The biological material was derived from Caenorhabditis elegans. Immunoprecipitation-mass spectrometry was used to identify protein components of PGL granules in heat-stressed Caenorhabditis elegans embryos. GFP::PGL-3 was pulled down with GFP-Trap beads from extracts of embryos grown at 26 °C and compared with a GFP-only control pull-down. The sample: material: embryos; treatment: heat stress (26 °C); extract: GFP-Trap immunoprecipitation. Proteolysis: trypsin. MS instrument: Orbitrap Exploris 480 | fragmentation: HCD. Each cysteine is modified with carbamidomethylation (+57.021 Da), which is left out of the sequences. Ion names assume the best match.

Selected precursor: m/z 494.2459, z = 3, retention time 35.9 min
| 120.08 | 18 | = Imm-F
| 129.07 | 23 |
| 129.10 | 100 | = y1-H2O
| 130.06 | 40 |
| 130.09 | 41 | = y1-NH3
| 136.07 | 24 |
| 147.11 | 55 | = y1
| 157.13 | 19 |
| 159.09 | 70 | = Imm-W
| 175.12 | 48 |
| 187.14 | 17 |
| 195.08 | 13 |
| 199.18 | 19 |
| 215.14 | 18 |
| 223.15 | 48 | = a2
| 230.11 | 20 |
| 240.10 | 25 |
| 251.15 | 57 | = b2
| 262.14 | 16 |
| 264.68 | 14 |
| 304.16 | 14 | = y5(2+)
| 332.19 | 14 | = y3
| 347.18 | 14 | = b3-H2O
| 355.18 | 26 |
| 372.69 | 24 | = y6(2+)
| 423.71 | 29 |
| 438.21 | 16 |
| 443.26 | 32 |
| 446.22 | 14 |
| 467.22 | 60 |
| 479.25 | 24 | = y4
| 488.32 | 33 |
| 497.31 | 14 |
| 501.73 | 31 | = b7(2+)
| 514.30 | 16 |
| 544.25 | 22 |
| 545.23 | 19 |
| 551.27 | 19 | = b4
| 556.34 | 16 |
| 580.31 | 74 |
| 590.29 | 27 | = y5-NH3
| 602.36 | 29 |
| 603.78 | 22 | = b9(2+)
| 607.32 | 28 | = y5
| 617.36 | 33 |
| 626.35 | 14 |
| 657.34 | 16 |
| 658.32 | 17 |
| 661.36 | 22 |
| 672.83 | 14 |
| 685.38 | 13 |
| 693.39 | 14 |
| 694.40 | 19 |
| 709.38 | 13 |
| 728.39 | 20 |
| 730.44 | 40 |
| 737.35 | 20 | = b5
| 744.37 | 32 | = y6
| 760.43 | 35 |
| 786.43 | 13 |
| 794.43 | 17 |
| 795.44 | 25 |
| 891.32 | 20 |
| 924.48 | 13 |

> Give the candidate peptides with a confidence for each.
* HLNWWHQFGQK 99%

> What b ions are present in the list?
b2, b4, b5, b7 and b9.

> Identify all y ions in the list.
y1, y3, y4, y5 and y6.

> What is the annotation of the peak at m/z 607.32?
Identity of m/z 607.32: y5 - the last 5 residues (QFGQK), charge 1+.